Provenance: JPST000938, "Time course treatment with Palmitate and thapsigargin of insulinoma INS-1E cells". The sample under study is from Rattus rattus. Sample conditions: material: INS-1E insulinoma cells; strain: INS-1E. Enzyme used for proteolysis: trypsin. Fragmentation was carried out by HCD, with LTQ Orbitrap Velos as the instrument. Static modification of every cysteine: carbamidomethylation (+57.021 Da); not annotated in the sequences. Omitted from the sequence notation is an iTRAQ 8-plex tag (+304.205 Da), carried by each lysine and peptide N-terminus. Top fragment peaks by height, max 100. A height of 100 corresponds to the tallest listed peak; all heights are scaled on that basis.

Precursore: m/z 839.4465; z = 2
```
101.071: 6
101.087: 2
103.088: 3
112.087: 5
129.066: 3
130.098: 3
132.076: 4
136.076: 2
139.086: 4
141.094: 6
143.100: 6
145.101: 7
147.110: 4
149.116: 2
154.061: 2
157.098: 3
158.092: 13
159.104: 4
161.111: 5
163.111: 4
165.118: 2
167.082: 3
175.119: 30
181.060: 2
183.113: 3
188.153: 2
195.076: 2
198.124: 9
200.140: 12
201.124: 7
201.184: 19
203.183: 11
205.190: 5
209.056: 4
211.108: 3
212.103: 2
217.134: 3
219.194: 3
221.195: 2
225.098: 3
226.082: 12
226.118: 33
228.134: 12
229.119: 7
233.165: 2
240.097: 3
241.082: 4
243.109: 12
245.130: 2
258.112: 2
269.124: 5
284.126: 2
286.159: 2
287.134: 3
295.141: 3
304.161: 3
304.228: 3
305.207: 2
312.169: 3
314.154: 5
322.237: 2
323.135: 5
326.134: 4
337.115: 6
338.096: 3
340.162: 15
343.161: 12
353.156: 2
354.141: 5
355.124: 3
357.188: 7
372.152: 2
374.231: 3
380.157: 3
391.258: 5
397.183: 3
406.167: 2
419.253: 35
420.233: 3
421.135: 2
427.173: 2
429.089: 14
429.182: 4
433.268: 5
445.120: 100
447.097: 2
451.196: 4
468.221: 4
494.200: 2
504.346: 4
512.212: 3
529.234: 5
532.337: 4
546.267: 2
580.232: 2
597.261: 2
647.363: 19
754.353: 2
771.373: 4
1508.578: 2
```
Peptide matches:
* NIDLFPQNQER 99%
Share of listed intensity explained: 27%
Bond coverage: 7 of 10
Protein: Solute carrier family 12 member 7 (Slc12a7, Q5RK27)
Protein positions: 830-840
Neutral mass: 1676.878 Da
Order not shown by the fragments: L4-F5, P6-Q7, N8-Q9
What each peak is: 101.071 = Imm-Q; 112.087 = Imm-R-17; 158.092 = y1-17; 175.119 = y1; 287.134 = y2-17; 304.161 = y2; 305.207 = intact tag; 340.162 = internal PQN; 354.141 = internal NQE-18; 372.152 = internal NQE; 391.258 = a1; 419.253 = b1; 468.221 = internal PQNQ; 504.346 = a2; 529.234 = y4-17; 532.337 = b2; 546.267 = y4; 597.261 = internal PQNQE; 647.363 = b3; 754.353 = y6-17; 771.373 = y6